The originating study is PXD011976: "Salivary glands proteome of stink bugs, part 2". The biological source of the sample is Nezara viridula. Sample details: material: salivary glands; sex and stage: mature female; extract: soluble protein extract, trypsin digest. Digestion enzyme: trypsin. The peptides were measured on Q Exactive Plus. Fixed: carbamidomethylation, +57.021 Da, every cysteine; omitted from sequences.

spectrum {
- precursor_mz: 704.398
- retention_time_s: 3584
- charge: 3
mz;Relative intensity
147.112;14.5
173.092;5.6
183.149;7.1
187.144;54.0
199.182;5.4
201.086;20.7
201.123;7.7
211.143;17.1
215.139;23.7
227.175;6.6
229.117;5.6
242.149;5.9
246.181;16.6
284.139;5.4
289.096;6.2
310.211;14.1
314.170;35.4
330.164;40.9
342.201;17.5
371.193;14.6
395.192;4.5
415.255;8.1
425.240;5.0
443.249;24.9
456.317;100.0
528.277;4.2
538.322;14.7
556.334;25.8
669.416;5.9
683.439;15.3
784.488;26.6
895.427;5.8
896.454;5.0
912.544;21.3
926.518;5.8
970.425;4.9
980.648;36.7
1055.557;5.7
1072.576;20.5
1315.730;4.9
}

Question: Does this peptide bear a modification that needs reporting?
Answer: None to report.

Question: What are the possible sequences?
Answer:
#1 TLDIILQELCQTNIPIVK, 0.99

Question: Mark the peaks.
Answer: y_1+ = 147.112, int(IP-CO) = 183.149, a_2+ = 187.144, int(II-CO) = 199.182, int(LD-CO) = 201.123, int(IP) = 211.143, b_2+ = 215.139, int(II) = 227.175, int(LD) = 229.117, int(LQ) = 242.149, y_2+ = 246.181, int(CQ) = 289.096, int(PIV) = 310.211, b_3+ = 330.164, int(LDI) = 342.201, int(LQE) = 371.193, a_4+ = 415.255, b_4-H2O+ = 425.240, b_4+ = 443.249, y_4+ = 456.317, y_9-NH3++ = 528.277, b_5-H2O+ = 538.322, b_5+ = 556.334, b_6+ = 669.416, y_6+ = 683.439, y_7+ = 784.488, y_8+ = 912.544, b_8+ = 926.518, y_9-NH3+ = 1055.557, y_9+ = 1072.576

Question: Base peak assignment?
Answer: m/z 456.317: y_4+, the last 4 residues (PIVK), charge 1+.

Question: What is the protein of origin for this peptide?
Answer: Phosphoglycerate mutase (NEZAVI_LOCUS536, A0A9P0E643), residues 90 to 107.